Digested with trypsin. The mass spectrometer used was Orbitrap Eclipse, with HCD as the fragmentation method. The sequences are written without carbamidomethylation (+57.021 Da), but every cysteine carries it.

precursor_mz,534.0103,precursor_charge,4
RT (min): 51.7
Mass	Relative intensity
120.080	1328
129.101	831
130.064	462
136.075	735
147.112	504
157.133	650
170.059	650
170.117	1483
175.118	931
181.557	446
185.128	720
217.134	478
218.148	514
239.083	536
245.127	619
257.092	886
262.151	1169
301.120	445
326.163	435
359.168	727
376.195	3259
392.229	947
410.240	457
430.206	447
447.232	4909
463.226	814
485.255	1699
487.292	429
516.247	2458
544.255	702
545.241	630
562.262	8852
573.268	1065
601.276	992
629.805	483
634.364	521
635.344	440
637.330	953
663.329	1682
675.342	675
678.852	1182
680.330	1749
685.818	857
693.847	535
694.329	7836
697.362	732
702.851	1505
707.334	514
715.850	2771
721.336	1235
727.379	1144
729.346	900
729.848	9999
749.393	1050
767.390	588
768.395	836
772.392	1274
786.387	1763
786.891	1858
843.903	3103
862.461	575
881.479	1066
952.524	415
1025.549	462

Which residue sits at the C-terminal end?
Arginine, R.

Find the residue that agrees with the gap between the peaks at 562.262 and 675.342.
The gap amounts to 113.080; the matching residue is leucine or isoleucine (L/I) at residue mass 113.084.

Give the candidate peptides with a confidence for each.
WREEQMERLEALDANSR (prob. 0.99)

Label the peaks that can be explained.
157.133 int AL-28, 175.118 y1, 185.128 int AL, 245.127 y2-17, 262.151 y2, 326.163 b2-17, 359.168 y3-17, 376.195 y3, 430.206 y4-17, 447.232 y4, 463.226 b10^3+, 544.255 y5-18, 545.241 y5-17, 562.262 y5, 573.268 b8^2+, 601.276 b4, 629.805 b9^2+, 637.330 y11^2+, 675.342 y6, 685.818 b10-17^2+, 693.847 y12-18^2+, 694.329 b10^2+, 702.851 y12^2+, 721.336 b11-17^2+, 729.848 b11^2+, 786.387 b12^2+, 786.891 b12^2+ isotope, 843.903 b13^2+

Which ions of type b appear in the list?
b4, b8, b9, b10, b11, b12 and b13.